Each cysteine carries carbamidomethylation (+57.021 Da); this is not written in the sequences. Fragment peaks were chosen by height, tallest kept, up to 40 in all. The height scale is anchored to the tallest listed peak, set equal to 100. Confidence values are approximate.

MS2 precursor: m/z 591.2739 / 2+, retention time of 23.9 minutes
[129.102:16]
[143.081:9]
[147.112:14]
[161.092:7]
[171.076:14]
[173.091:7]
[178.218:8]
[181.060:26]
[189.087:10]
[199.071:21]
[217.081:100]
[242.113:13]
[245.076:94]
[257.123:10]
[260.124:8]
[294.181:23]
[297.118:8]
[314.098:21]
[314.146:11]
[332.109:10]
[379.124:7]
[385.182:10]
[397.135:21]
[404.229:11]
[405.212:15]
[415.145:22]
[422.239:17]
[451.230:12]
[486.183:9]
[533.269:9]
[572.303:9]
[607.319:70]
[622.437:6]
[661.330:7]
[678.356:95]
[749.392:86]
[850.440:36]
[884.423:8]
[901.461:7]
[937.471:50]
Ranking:
1. DESTAAGQQFK - 99%
Modifications: none
Elemental formula: C49H76N14O20
Calculated mass: 1180.5360 Da
Precursor error: -2.4 ppm
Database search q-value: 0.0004
Measured neutral mass: 1180.533 Da
Peptide ends: one end was not made by the enzyme
Labelled peaks: 147.112: y1, 294.181: y2, 422.239: y3, 607.319: y5, 678.356: y6, 749.392: y7, 850.440: y8, 937.471: y9, 245.076: b2, 332.109: b3, 129.102: y1-H2O, 404.229: y3-H2O, 405.212: y3-NH3, 533.269: y4-NH3, 661.330: y6-NH3, 314.098: b3-H2O, 415.145: b4-H2O, 486.183: b5-H2O, 217.081: a2, 143.081: int AA, 161.092: int ST-CO, 171.076: int ST-H2O, 173.091: int TA, 189.087: int ST, 242.113: int STA-H2O, 257.123: int QQ, 260.124: int STA, 314.146: int GQQ, 385.182: int AGQQ

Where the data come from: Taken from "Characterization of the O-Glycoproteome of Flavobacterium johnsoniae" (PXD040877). The sample analysed here came from Flavobacterium johnsoniae UW101. Conditions of this sample: strain: UW101; extract: SDS-PAGE gel bands, trypsin digest. Digestion: trypsin. Acquired on Orbitrap Fusion Lumos.